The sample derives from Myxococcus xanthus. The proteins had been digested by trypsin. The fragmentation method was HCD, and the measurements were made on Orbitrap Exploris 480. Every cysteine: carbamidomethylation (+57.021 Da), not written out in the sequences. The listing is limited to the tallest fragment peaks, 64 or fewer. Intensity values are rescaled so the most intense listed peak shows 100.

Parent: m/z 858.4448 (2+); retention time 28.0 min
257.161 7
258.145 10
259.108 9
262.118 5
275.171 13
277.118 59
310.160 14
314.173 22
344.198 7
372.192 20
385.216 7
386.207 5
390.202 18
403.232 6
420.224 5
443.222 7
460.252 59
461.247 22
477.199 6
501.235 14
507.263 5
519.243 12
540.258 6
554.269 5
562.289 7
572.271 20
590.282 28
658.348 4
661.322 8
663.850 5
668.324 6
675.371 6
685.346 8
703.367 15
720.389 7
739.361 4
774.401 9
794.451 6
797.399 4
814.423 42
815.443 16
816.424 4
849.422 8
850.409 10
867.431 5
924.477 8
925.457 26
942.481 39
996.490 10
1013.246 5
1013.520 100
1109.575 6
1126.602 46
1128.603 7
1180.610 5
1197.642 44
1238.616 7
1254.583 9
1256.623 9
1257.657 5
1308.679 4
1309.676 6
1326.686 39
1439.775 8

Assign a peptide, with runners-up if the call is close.
1. EFIEALAQK(bio)GQQK | high

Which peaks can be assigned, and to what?
257.16 y2-H2O, 258.15 y2-NH3, 259.11 b2-H2O, 275.17 y2, 277.12 b2, 314.17 int. IEA, 372.19 b3-H2O, 386.21 y3-NH3, 390.20 b3, 403.23 y3, 443.22 y4-NH3, 460.25 y4, 501.24 b4-H2O, 507.26 y7++, 519.24 b4, 540.26 int. QK(bio)G, 562.29 a5, 572.27 b5-H2O, 590.28 b5, 663.85 y10++, 675.37 a6, 703.37 b6, 720.39 y11++, 774.40 b7, 797.40 y5-NH3, 814.42 y5, 925.46 y6-NH3, 942.48 y6, 996.49 y7-NH3, 1013.52 y7, 1109.58 y8-NH3, 1126.60 y8, 1180.61 y9-NH3, 1197.64 y9, 1238.62 b9-H2O, 1256.62 b9, 1308.68 y10-H2O, 1309.68 y10-H2O isotope, 1326.69 y10, 1439.78 y11